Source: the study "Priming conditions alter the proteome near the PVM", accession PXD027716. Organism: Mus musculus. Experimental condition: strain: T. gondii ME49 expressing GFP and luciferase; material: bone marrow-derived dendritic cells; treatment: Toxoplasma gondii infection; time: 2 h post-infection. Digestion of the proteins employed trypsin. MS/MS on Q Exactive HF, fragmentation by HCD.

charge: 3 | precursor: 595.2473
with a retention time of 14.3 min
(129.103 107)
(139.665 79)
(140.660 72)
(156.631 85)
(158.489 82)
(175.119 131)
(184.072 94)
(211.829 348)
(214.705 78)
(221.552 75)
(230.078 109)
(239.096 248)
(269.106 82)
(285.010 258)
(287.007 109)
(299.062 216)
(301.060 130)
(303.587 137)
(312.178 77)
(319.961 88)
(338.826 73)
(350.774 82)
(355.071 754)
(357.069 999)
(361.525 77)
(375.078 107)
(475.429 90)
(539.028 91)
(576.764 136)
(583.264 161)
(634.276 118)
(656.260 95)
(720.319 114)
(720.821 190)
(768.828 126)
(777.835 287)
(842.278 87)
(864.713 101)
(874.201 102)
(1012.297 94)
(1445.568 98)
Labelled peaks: y13++ 777.835, y12++ isotope 720.821, y4 583.264, y9++ 576.764, y1 175.119, y13-H2O++ 768.828, y10++ 634.276, y12++ 720.319, b2 230.078
Possible identities:
1) NDDTADRDNPSTC[Trioxidation]RR, probability 0.35
2) something unlisted, probability 0.65